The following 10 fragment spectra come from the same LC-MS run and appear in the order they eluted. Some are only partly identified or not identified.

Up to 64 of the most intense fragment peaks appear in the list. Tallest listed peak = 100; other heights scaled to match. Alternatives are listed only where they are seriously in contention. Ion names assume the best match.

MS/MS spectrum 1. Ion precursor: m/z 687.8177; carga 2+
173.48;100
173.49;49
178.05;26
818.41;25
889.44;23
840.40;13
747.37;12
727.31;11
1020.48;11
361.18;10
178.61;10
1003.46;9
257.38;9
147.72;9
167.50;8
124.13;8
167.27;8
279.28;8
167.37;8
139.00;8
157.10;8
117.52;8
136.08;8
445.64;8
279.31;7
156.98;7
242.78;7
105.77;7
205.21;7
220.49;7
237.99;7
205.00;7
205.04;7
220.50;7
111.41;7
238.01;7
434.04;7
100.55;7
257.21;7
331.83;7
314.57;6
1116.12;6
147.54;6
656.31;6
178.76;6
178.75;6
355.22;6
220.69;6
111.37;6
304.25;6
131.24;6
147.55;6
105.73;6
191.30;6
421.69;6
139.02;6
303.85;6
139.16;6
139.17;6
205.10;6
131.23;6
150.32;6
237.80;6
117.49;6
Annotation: y3 at 361.18, y7 at 747.37, y8 at 818.41, y9 at 889.44, y10 at 1020.48, y10-17 at 1003.46
Possible sequences:
1) AGPEMAASLADGER (confidence 0.85)
2) anything else (confidence 0.15)
Chemical formula: C55H91N17O22S; Theoretical neutral mass: 1373.6245 Da

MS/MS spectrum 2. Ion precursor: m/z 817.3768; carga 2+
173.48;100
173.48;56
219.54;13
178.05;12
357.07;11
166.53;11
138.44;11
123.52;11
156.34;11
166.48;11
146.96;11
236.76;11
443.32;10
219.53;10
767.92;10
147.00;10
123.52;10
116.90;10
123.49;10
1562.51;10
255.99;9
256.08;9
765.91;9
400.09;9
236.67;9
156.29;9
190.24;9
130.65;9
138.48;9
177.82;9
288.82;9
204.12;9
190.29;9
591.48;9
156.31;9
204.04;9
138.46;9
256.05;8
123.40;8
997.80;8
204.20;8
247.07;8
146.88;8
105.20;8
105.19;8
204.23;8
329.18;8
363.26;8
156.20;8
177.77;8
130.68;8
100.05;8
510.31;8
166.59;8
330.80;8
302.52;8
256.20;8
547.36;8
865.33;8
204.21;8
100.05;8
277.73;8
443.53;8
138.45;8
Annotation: no ion series assigned
Possible sequences: not identified

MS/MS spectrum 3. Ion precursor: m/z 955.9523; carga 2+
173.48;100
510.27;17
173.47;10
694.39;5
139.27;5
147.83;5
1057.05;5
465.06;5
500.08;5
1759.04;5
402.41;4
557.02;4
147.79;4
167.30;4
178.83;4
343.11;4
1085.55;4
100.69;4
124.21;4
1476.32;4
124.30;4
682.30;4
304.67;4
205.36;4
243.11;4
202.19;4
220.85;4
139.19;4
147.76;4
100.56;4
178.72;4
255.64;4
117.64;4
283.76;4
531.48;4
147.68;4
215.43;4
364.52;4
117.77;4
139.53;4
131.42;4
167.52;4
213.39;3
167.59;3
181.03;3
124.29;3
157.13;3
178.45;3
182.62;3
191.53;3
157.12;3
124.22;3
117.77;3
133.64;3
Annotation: y2 at 243.11, y5 at 510.27, y7 at 694.39
Possible sequences:
1) LGDAEGGGC[+57.0215]EATVALPVAHS (confidence 0.60)
2) anything else (confidence 0.40)

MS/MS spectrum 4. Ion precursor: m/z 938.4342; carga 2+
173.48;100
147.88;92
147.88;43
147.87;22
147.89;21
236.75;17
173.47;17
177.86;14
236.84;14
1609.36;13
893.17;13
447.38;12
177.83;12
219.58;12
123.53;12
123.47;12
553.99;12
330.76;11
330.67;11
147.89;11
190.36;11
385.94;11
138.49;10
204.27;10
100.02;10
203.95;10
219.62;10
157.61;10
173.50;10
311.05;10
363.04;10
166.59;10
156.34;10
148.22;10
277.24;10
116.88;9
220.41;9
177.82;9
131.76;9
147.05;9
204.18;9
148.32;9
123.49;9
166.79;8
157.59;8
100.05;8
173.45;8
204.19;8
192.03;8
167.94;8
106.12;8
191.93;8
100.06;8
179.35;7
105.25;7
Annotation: no ion series assigned
Possible sequences: none found

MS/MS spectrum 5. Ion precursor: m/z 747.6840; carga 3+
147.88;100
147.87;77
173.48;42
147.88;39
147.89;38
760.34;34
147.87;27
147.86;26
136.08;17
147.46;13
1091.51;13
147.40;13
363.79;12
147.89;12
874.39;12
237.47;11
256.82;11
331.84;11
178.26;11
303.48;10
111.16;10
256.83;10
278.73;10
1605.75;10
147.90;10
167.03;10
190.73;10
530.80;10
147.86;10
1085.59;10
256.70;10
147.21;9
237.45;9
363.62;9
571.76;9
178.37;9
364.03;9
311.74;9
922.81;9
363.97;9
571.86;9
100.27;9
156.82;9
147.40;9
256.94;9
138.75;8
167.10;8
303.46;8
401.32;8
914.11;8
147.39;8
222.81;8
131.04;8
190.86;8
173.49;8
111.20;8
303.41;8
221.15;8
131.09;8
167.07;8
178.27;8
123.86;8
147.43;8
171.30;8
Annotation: y7 at 760.34, y8 at 874.39, b11 at 1091.51, imm Y at 136.08
Possible sequences:
1) VNPEHSEGAVAIYNPC[+57.0215]SPGSR (confidence 0.60)
2) anything else (confidence 0.40)

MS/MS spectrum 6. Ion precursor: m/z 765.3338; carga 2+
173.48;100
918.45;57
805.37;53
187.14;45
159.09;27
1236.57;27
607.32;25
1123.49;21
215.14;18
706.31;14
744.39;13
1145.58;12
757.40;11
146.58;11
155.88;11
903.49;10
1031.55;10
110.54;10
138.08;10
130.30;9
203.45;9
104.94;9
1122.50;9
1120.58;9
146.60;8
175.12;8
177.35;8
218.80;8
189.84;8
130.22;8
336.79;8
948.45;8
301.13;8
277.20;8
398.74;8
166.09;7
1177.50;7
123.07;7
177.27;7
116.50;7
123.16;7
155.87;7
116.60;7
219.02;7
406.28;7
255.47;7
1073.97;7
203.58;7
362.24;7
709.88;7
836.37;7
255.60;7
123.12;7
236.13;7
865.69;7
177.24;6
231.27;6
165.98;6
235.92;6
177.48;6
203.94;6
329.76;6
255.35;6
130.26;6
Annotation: no ion series assigned
Possible sequences: unassigned

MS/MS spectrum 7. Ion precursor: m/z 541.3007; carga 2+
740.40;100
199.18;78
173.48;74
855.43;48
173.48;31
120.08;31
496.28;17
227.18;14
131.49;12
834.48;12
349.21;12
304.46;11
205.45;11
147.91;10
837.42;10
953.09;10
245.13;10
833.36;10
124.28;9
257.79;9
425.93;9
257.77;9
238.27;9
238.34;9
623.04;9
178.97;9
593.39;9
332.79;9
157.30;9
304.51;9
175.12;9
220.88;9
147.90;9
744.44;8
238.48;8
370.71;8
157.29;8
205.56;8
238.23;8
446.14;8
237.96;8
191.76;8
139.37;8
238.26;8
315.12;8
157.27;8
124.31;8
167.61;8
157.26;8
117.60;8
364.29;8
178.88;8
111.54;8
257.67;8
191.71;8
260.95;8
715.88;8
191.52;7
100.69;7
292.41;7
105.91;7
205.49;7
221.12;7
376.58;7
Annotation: y3 at 349.21, y4 at 496.28, y6 at 740.40, y6(2+) at 370.71, y7 at 855.43, b2 at 227.18, y7-18 at 837.42, a2 at 199.18, imm F at 120.08
Possible sequences:
1) LLDPFFTTK (confidence 0.55)
2) anything else (confidence 0.45)

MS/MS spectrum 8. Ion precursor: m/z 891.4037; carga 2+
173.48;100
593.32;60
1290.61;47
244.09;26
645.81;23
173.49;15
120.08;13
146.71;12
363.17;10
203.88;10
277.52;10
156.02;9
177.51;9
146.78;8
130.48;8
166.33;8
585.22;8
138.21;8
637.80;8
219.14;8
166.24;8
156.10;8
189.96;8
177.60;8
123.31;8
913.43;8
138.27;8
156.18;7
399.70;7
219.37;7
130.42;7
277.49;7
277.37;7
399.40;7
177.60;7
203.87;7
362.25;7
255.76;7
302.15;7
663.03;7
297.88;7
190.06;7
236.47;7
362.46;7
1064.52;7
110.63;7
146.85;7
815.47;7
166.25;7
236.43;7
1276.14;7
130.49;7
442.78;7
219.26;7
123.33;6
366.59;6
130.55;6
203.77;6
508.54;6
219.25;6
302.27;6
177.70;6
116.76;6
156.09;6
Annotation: no ion series assigned
Possible sequences: unidentified

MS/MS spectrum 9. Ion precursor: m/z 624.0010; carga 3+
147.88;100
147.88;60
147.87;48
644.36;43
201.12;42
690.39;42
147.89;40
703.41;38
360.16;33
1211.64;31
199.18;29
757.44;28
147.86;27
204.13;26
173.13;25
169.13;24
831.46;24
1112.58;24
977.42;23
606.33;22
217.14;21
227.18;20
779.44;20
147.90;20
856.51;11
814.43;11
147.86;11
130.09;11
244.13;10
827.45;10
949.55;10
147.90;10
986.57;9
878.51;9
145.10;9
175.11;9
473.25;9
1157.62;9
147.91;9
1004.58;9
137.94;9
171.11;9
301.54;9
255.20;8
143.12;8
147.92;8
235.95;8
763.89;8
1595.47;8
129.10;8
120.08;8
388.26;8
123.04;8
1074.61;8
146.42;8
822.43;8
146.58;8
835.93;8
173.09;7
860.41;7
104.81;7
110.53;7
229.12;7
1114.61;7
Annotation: no ion series assigned
Possible sequences: none found

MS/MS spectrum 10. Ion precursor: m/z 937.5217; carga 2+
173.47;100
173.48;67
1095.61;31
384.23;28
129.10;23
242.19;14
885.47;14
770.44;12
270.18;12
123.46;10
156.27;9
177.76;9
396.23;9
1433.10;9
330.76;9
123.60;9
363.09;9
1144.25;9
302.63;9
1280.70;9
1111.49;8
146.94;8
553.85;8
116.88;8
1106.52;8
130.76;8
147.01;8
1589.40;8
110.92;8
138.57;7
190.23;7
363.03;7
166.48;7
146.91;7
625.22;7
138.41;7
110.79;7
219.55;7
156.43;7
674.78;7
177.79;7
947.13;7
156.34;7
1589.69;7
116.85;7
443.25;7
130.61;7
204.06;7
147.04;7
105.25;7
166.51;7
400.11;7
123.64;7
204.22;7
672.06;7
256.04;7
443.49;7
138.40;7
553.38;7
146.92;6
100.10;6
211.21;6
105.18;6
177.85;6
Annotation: y8 at 770.44, b2 at 242.19, y1-18 at 129.10
Possible sequences:
1) KLANESFVSKAPADVVAK (confidence 0.60)
2) anything else (confidence 0.40)

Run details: Taxonomy: Nitratidesulfovibrio vulgaris str. Hildenborough. The study examines how the sulfonamide antibiotic sulfamethoxazole (SMX) affects the physiology and proteome of the sulfate-reducing bacterium Nitratidesulfovibrio vulgaris Hildenborough, which transforms SMX anaerobically. Triplicate cultures grown on hydrogen plus acetate with sulfate, with or without 100 µM SMX, and SMX cultures grown with lactate and sulfate were harvested in stationary phase for label-free shotgun proteomics. Cell pellets freeze-thaw lysed, deoxycholate, DTT/IAA, in-solution trypsin digestion, BSA spike, C18 ziptip desalting; nanoLC C18 120-min gradient, Orbitrap Fusion positive mode, CID MS2 in ion trap, label-free. The sample: strain: Hildenborough DSM 644; material: whole cell pellet; treatment: no sulfamethoxazole; dose: 0 µM; medium: hydrogen, acetate, sulfate; time: day 31, late stationary phase; extract: tryptic digest of crude extract. The digesting enzyme was trypsin. Mass spectrometer: Orbitrap Fusion. Fragmentation method: HCD.